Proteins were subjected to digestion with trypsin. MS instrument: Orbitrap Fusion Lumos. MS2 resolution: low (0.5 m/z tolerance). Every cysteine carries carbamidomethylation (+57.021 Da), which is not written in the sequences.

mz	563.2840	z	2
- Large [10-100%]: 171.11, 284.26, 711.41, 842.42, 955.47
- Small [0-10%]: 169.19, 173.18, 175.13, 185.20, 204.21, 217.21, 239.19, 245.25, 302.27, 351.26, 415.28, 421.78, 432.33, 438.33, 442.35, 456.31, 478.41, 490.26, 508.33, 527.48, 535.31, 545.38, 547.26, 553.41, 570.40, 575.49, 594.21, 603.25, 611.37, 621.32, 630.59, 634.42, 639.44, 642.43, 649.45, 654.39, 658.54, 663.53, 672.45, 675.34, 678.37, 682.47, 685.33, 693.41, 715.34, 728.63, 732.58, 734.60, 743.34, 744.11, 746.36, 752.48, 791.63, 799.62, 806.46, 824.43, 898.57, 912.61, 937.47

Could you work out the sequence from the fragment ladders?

The precursor at m/z 563.2840, charge 2+, has a neutral mass of 1124.553 Da.

The y series goes from the C-terminus, and its starting value is water plus a proton (19.018):
y2 204.21: +185.19 = possibly A + N, or G + K/Q (order not shown)
y3 351.26: +147.05 = F
y4 438.33: +87.07 = S
y5 553.41: +115.08 = D
y6 654.39: +100.98 = T
y7 711.41: +57.02 = G
y8 842.42: +131.01 = M
y9 955.47: +113.05 = L/I
Whole peptide (MH+) minus the last y ion: 170.09 = possibly A + V, or G + L/I (order not shown)

Start at 1.007 (a proton) and follow the b series from the N-terminus:
b2 171.11: +170.10 = possibly A + V, or G + L/I (order not shown)
b3 284.26: +113.15 = L/I

So far the sequence reads [170.10 Da]LMGTDSF[185.19 Da], with masses in place of the unread parts. I and L are not distinguished.

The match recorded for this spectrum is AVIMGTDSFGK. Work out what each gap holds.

170.10 Da is AV, whose residues add up to 170.106.
185.19 Da is GK, whose residues add up to 185.116.
Its calculated mass is 1124.554 Da, and the precursor gives 1124.553.

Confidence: 99%
What each peak is: 204.21 -> y(2); 351.26 -> y(3); 438.33 -> y(4); 553.41 -> y(5); 654.39 -> y(6); 711.41 -> y(7); 842.42 -> y(8); 421.78 -> y(8)^2; 955.47 -> y(9); 478.41 -> y(9)^2; 171.11 -> b(2); 284.26 -> b(3); 535.31 -> y(5)-H2O; 693.41 -> y(7)-H2O; 824.43 -> y(8)-H2O; 937.47 -> y(9)-H2O; 545.38 -> a(6)